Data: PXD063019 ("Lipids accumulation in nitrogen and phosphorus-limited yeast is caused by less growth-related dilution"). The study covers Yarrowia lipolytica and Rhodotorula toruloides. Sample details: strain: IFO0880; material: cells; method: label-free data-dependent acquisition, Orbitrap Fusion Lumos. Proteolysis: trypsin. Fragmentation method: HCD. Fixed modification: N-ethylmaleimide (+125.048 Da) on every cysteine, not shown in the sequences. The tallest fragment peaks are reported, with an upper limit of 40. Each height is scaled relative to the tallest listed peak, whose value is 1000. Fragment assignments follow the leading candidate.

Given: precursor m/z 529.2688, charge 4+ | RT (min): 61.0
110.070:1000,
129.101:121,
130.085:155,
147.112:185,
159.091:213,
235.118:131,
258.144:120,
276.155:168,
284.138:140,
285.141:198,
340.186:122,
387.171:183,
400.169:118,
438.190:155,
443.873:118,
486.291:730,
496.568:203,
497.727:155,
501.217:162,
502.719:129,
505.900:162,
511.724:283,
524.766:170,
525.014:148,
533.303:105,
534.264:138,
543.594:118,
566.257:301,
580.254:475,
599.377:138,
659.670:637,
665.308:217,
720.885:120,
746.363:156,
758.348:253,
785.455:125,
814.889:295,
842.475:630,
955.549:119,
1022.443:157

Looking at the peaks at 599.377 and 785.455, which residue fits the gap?
The residue matching the gap of 186.078 is tryptophan (W), residue mass 186.079.

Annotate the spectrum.
110.07 is imm(H); 129.10 is y1-H2O; 130.09 is y1-NH3; 147.11 is y1; 159.09 is imm(W); 235.12 is b2; 258.14 is y2-H2O; 276.16 is y2; 340.19 is PLE internal; 387.17 is b10³⁺; 438.19 is b8²⁺; 443.87 is b12³⁺; 486.29 is y4; 502.72 is b9-H2O²⁺; 505.90 is b13³⁺; 511.72 is b9²⁺; 524.77 is precursor-H2O⁴⁺; 525.01 is precursor-NH3⁴⁺; 543.59 is b14³⁺; 580.25 is b10²⁺; 599.38 is y5; 659.67 is y17³⁺; 665.31 is b12²⁺; 720.89 is y12²⁺; 758.35 is b13²⁺; 785.46 is y6; 814.89 is b14²⁺; 842.48 is y7; 1022.44 is b9

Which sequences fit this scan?
HPQSSHNSFHLGWLPLEK
Confidence: 99%

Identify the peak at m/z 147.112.
For m/z 147.112, the assignment is y1: the last residue (K), charge 1+.